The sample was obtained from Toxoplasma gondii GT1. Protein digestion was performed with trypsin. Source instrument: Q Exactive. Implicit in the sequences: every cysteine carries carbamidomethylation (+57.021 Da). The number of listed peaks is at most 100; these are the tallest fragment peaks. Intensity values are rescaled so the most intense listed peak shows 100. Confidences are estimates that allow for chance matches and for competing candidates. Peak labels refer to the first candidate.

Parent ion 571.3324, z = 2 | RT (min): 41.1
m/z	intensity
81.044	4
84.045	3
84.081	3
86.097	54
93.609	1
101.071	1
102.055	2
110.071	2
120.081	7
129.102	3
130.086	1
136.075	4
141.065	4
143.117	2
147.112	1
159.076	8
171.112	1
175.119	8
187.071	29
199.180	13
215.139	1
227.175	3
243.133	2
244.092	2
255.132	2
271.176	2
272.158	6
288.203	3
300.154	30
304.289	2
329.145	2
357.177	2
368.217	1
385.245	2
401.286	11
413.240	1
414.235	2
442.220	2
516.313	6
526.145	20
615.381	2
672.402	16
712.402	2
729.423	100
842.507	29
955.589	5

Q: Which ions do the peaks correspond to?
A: 175.119 y1+ +R; 288.203 y2+ +I; 401.286 y3+ +I; 516.313 y4+ +D; 615.381 y5+ +V; 672.402 y6+ +G; 729.423 y7+ +G; 842.507 y8+ +I; 955.589 y9+ +L; 187.071 b2+ +GE; 300.154 b3+ +L; 413.240 b4+ +I; 271.176 y2-NH3+; 712.402 y7-NH3+; 159.076 a2+; 272.158 a3+; 385.245 a4+; 143.117 IG-CO internal; 171.112 IG internal; 199.180 LI-CO internal; 215.139 EL-CO internal; 227.175 LI internal; 243.133 EL internal; 329.145 GGVD internal; 84.045 imm. E-H2O; 86.097 imm. L/I; 102.055 imm. E

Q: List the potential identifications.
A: GELIGGVDIIR
Chance of being right: 0.99

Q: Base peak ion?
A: That's y7+ at m/z 729.423, in other words the last 7 residues (GGVDIIR), charge 1+.

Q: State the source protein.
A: Glutaredoxin domain-containing protein (TGGT1_238070, A0A125YM82), residues 210 to 220.